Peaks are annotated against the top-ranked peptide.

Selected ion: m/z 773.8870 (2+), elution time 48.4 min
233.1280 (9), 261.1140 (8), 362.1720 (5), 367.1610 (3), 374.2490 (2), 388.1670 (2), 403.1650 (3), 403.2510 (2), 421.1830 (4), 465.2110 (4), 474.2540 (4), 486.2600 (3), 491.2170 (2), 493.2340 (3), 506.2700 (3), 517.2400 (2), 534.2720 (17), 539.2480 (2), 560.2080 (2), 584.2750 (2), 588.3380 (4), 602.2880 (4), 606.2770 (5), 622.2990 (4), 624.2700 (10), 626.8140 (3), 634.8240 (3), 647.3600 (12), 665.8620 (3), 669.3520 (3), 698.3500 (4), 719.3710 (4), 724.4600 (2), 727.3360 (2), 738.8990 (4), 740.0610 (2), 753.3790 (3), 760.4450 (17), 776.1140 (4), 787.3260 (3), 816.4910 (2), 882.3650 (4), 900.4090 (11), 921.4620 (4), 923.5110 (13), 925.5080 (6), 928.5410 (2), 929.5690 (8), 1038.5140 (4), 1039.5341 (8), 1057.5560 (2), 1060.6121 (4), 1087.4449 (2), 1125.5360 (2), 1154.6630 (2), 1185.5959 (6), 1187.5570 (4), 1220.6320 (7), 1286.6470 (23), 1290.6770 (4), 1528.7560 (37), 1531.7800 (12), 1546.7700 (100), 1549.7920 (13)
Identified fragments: 421.1830 y3 +C[Carbamidomethyl]NK; 534.2720 y4 +L; 647.3600 y5 +L; 760.4450 y6 +L; 923.5110 y7 +Y; 1038.5140 y8 +D; 1185.5959 y9 +F; 1286.6470 y10 +T; 362.1720 b3 +PYT; 624.2700 b5 +FD; 787.3260 b6 +Y; 900.4090 b7 +L; 517.2400 y4-NH3; 634.8240 y10-H2O++; 233.1280 a2; 1546.7700 p; 388.1670 internal-LC[Carbamidomethyl]N; 539.2480 internal-FDYL
ID: PYTFDYLLLC[Carbamidomethyl]NK
Conf.: 99%
Molecular formula: C73H107N15O20S | Calculated monoisotopic mass: 1545.7538 Da | Precursor error: +3.7 ppm | Explained intensity: 53% | Cleavages seen: 8 of 11 | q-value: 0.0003 | Cleavage: one end was not made by the enzyme | Order not shown by the fragments: P1-Y2, C10-K12

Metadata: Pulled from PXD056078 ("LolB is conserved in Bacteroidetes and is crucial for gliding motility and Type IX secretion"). The sample was prepared from Flavobacterium johnsoniae. Peptides were generated by digestion with trypsin. Data were collected on timsTOF Pro.